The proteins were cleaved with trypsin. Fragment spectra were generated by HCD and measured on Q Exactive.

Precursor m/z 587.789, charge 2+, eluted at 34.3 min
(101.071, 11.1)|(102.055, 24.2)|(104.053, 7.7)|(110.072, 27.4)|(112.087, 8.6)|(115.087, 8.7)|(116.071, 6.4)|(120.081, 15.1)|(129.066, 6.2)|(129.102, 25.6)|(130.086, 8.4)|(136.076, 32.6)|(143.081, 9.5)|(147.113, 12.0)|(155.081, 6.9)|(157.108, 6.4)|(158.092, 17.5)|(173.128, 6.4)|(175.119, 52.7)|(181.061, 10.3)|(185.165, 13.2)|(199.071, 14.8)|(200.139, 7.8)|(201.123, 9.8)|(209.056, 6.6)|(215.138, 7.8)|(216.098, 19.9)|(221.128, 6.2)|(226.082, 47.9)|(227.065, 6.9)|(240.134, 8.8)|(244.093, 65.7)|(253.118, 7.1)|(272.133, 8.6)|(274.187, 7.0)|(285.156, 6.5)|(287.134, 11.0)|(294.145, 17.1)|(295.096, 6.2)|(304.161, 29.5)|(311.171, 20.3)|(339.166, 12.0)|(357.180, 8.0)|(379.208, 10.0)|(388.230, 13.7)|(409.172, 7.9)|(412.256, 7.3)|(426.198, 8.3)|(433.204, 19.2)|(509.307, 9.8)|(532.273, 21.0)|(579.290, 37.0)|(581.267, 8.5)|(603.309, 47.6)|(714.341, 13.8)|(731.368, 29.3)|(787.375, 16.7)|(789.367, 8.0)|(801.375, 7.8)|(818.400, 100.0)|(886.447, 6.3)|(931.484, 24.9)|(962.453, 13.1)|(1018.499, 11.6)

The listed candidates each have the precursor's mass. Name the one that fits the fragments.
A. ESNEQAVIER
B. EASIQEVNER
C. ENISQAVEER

ENISQAVEER, labeled C. The b and y ions that match come to 2 for A, 2 for B and 10 for C.

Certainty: almost certain, 99%
Fragment annotation:
y_7 818.400
b_2 244.093
y_1 175.119
b_2-H2O 226.082
y_5 603.309
y_2 304.161
y_6 731.368
y_8 931.484
a_1 102.055
y_4 532.273
a_2 216.098
y_3 433.204
y_1-NH3 158.092
y_6-NH3 714.341
b_3-H2O 339.166
imm. Q 101.071
y_2-NH3 287.134
internal IS 201.123
imm. R-NH3 112.087
b_4-H2O 426.198
b_3 357.180
y_7-NH3 801.375
b_2-NH3 227.065
y_1-H2O 157.108
internal IS-CO 173.128